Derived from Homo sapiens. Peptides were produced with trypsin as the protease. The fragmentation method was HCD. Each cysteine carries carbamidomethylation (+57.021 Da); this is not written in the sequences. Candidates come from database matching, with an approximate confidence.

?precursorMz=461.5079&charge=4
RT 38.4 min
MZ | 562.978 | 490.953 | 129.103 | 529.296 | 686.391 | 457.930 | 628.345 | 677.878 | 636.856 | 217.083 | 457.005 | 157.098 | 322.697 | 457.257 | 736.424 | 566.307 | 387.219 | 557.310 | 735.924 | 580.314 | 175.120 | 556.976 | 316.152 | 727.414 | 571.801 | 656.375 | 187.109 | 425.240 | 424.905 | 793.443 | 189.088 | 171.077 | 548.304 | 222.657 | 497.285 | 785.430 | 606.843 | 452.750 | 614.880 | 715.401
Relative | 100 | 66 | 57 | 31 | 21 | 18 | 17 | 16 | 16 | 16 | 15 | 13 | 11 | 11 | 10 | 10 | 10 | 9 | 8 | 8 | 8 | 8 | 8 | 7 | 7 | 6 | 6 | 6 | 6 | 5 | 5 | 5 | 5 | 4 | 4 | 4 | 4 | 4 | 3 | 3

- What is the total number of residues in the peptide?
  Peptide length = 16 residues.

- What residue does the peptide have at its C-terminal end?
  R (arginine).

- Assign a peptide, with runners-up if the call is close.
  - GVTDVVITREEAERIR [0.99]

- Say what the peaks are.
  a2 129.103; b2 157.098; y1 175.120; internal TD-28 189.088; internal TD 217.083; y3^2 222.657; internal VTD 316.152; y5^2 322.697; y6^2 387.219; y10^3 424.905; y10^3 13C 425.240; precursor-18^4 457.005; precursor-18^4 13C 457.257; y11^3 457.930; y12^3 490.953; y13^3 529.296; b15^3 556.976; b15^3 13C 557.310; y14^3 562.978; y9-17^2 571.801; y9^2 580.314; y10-17^2 628.345; y10^2 636.856; y11-17^2 677.878; y11^2 686.391; y12-17^2 727.414; y12^2 735.924; y12^2 13C 736.424; y13^2 793.443

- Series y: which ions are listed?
  y1, y3, y5, y6, y9, y10, y11, y12, y13 and y14.

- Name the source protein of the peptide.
  2-oxoglutarate and iron-dependent oxygenase domain-containing protein 3 (OGFOD3, Q6PK18), residues 111 to 126.

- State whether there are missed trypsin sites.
  The missed-cleavage count is 2, with no cut after R9 and R14.

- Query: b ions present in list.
  b2 and b15.